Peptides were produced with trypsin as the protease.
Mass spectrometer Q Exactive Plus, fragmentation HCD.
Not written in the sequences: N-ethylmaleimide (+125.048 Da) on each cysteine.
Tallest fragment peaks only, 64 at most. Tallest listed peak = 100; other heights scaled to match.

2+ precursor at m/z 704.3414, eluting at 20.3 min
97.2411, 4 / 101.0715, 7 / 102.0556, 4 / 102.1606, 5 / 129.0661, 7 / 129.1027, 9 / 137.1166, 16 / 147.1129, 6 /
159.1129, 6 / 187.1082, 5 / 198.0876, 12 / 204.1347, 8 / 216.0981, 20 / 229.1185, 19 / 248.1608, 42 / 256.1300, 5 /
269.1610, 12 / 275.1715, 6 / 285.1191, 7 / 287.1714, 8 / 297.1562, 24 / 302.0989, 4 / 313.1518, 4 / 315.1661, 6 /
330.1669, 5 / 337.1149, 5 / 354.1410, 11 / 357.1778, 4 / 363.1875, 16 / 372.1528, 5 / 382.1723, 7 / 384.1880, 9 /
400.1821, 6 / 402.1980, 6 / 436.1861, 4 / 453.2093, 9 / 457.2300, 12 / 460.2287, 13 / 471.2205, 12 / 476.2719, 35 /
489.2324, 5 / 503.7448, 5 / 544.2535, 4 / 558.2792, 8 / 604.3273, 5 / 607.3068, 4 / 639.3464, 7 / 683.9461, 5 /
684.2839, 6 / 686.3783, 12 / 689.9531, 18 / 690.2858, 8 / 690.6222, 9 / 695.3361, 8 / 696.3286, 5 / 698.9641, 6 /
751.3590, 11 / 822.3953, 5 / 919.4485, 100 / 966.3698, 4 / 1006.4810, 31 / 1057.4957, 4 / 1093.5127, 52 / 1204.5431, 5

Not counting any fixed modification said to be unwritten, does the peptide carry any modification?
Modifications to report: none.

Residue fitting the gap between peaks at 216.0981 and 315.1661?
With a residue mass of 99.0684, valine (V) matches the gap of 99.0680.

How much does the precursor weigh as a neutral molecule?
The expression (m/z − 1.00728) × 2 evaluates to 1406.668 Da.

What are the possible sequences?
GASVSSPAGSSSSAAGK
Chance of being right: 99%

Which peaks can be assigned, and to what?
a2: 101.0715
b2: 129.0661
y1-H2O: 129.1027
y1: 147.1129
y2-NH3: 187.1082
b3-H2O: 198.0876
y2: 204.1347
b3: 216.0981
internal SPA: 256.1300
y3: 275.1715
a4: 287.1714
b4-H2O: 297.1562
internal SPAG: 313.1518
b4: 315.1661
b5-H2O: 384.1880
internal PAGSS: 400.1821
b5: 402.1980
y11²⁺: 460.2287
b6-H2O: 471.2205
b6: 489.2324
y12²⁺: 503.7448
y7: 607.3068
precursor-H2O²⁺: 695.3361
b9-H2O: 696.3286
y9: 751.3590
y10: 822.3953
y11: 919.4485
y12: 1006.4810
y13: 1093.5127
b15: 1204.5431

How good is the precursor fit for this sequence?
The expected m/z is 704.3392, making the error +3.2 ppm.

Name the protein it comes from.
LD29542p (Rbsn-5, Q9VLS5), residues 76 to 92.